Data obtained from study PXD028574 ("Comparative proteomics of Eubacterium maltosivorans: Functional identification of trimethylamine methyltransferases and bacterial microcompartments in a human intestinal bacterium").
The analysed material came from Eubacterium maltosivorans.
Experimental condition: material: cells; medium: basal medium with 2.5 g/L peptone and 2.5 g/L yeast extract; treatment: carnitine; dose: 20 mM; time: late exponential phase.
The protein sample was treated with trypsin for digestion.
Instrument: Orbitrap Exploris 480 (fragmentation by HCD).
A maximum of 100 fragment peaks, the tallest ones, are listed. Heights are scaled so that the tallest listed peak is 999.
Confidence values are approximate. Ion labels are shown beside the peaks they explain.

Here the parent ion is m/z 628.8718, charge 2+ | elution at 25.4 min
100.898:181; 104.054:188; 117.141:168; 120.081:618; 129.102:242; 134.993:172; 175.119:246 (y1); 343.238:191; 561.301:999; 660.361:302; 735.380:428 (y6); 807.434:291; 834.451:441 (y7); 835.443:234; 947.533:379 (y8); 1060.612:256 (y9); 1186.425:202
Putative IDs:
  VPIIVYNVPSR	99%
Mods: none | Formula: C59H97N15O15 | Precursor mass error: +0.2 ppm | Matched intensity: 32% | Backbone bonds with an ion: 5 of 10 | Source protein: 4-hydroxy-tetrahydrodipicolinate synthase (dapA, A0A4P9CCX2) | Species: Eubacterium maltosivorans | Observed mass: 1255.729 Da | Order not shown by the fragments: V1-P2, Y6-S10